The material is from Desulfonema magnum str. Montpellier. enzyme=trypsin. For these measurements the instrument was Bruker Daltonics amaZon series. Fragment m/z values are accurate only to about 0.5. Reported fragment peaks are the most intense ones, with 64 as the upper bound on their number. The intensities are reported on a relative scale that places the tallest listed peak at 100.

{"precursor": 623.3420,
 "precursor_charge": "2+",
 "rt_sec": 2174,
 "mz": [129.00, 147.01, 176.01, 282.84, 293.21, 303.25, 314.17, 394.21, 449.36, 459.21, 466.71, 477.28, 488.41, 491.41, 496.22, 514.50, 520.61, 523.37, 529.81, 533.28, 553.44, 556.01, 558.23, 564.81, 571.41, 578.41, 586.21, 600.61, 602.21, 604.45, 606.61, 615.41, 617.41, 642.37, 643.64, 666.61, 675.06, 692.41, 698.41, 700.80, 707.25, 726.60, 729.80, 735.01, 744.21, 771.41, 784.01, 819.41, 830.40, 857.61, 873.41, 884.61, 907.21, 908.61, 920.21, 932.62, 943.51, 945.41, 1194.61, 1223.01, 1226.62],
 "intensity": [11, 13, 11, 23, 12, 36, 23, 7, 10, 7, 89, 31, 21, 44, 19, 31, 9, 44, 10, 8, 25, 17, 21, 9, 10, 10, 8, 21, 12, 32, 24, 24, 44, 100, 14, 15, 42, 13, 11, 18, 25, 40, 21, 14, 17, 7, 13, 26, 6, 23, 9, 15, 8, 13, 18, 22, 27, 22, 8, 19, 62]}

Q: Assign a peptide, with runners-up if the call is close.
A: {"TVIISGAADDKR": "99%"}

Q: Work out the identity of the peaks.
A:
m/z 303.25: y2
m/z 533.28: y4
m/z 604.45: y5
m/z 675.06: y6
m/z 819.41: y8
m/z 932.62: y9
m/z 466.71: y9²⁺
m/z 523.37: y10²⁺
m/z 314.17: b3
m/z 514.50: b5
m/z 571.41: b6
m/z 642.37: b7
m/z 943.51: b10
m/z 496.22: b5-H2O
m/z 553.44: b6-H2O

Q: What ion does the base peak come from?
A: Identity of m/z 642.37: b7 - the first 7 residues (TVIISGA), charge 1+.

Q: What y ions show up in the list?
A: y2, y4, y5, y6, y8, y9 and y10.

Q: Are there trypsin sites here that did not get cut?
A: Cleavage did not occur after K11; the total is 1.